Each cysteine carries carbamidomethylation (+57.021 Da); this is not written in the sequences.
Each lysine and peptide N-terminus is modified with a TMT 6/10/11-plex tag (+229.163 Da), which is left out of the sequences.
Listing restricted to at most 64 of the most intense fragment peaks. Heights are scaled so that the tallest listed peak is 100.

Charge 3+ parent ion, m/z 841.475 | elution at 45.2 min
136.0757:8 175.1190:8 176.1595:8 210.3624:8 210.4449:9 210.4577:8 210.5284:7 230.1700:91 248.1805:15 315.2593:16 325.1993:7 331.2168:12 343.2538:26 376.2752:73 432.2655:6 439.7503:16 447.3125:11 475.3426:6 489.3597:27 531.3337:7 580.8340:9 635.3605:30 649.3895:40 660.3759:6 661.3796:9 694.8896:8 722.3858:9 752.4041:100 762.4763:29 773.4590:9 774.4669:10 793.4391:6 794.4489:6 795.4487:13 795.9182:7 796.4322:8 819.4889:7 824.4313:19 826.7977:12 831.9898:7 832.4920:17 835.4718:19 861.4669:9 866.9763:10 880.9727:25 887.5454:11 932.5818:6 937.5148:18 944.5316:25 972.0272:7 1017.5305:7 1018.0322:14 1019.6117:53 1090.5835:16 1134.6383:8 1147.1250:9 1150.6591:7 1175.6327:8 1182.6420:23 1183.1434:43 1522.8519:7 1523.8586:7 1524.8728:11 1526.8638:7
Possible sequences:
1. IYESRPNVTVDSGILCLK 0.99
Formula: C106[13C]8H190N26[15N]2O33S
Calculated mass: 2521.3980 Da
Intensity explained: 65%
From protein: Gamma-glutamyl phosphate reductase (proA, A0ABX6NCR7)
Neutral mass: 2521.403 Da
Termini: one end was not made by the enzyme
Residues the ladder does not order: Y2-E3, P6-V10
Peak identities: 136.0757 imm(Y), 230.1700 intact tag, 315.2593 a1, 325.1993 y3^2, 343.2538 b1, 376.2752 y1, 439.7503 b5^2, 489.3597 y2, 635.3605 b3, 649.3895 y3, 694.8896 b10^2, 722.3858 b4, 752.4041 b11^2, 762.4763 y4, 795.9182 b12^2, 824.4313 b13^2, 835.4718 prec-18^3, 861.4669 b5-17, 880.9727 b14^2, 932.5818 y6, 937.5148 b15^2, 944.5316 y15^2, 1017.5305 b16^2, 1018.0322 b16^2 13C, 1019.6117 y7, 1090.5835 y17^2, 1134.6383 y8

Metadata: Organism of origin: Oceanidesulfovibrio marinus. Conditions of this sample: run type: fraction series; strain: CS1; material: cells. Proteins were digested with trypsin. MS2 spectra: HCD, acquired on Q Exactive Plus.